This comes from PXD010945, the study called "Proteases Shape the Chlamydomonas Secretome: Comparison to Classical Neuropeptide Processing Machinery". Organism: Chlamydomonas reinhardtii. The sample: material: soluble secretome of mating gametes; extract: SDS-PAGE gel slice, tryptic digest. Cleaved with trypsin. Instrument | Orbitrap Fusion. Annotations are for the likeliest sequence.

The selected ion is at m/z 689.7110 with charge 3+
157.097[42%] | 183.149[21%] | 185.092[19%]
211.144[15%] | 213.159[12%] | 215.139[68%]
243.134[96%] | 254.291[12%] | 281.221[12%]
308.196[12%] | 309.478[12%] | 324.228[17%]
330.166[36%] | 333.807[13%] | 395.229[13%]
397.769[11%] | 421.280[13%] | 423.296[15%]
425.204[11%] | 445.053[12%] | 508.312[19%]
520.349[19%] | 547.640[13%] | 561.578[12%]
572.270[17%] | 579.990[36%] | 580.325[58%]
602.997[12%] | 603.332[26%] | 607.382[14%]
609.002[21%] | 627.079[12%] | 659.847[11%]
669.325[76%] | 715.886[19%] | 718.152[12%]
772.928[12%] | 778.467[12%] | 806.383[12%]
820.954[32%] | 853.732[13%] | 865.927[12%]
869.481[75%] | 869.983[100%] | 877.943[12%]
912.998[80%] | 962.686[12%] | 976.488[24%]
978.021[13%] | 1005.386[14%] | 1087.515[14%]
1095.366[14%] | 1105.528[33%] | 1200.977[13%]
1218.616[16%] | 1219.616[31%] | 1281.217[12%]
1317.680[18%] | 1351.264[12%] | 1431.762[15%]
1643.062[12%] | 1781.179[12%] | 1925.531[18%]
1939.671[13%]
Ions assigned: 425.204 [y3]; 572.270 [y4]; 669.325 [y5]; 806.383 [y6]; 976.488 [y8]; 1105.528 [y9]; 1218.616 [y10]; 1317.680 [y11]; 715.886 [y12²⁺]; 820.954 [y14²⁺]; 869.481 [y15²⁺]; 579.990 [y15³⁺]; 912.998 [y16²⁺]; 609.002 [y16³⁺]; 243.134 [b2]; 330.166 [b3]; 1087.515 [y9-H2O]; 215.139 [a2]; 157.097 [SP-CO internal]; 183.149 [PI-CO internal]; 185.092 [SP internal]; 211.144 [PI internal]; 213.159 [LV internal]; 308.196 [PPI internal]; 324.228 [PIL internal]; 395.229 [SPPI internal]; 421.280 [PPIL internal]; 423.296 [PILV internal]; 520.349 [PPILV internal]; 580.325 [y15³⁺+i]; 869.983 [y15²⁺+i]
Possible identities:
* IESPPILVIEGLHPFYDK - 99%
Modifications: none
Molecular formula: C99H151N21O27
Monoisotopic mass: 2066.1088 Da
Mass error: +1.1 ppm
Intensity explained: 70%
Backbone bonds with an ion: 12 of 17
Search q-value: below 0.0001
From protein: Phosphoribulokinase, chloroplastic (PRKA, P19824)
Organism: Chlamydomonas reinhardtii
Observed mass: 2066.111 Da
Order not shown by the fragments: I1-E2, P5-I6, G11-L12, Y16-K18